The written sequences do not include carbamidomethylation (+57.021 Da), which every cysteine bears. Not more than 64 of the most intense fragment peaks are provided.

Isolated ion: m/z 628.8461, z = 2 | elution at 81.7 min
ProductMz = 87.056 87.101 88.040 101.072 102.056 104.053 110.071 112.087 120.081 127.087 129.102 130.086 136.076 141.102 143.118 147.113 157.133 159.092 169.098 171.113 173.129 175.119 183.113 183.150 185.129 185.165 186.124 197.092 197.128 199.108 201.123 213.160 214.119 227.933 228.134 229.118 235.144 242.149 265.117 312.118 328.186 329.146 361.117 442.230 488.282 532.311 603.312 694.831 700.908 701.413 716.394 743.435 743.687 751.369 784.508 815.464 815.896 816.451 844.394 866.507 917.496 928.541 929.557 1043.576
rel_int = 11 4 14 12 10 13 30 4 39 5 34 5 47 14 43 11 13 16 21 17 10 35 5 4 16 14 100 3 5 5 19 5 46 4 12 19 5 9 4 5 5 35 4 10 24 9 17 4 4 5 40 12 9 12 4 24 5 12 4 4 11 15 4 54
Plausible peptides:
1) NVDLVLDALER [99%]
Modifications: none
Theoretical neutral mass: 1255.6772 Da
Error: +0.3 ppm
Intensity explained: 53%
Bond coverage: 7 of 10
From protein: Glycosyl transferase, group 1 (MXAN_5332, Q1D1J1)
Residues: 196-206
Species: Myxococcus xanthus
Observed mass: 1255.678 Da
Order not shown by the fragments: N1-V2, A8-E10
Peak identities:
- 87.056: a1
- 88.040: imm(D)
- 102.056: imm(E)
- 112.087: imm(R-NH3)
- 157.133: internal AL-CO
- 175.119: y1
- 185.129: internal AL
- 185.165: internal LV-CO
- 186.124: a2
- 197.092: b2-NH3
- 201.123: internal DL-CO
- 213.160: internal LV
- 214.119: b2
- 229.118: internal DL
- 312.118: b3-NH3
- 328.186: internal VDL
- 329.146: b3
- 442.230: b4
- 488.282: y4
- 603.312: y5
- 716.394: y6
- 815.464: y7
- 928.541: y8
- 1043.576: y9

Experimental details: The sample originates from Myxococcus xanthus DK 1622. The sample: strain: DK1622 derivative. The digest was prepared with trypsin. Instrument used: Q Exactive.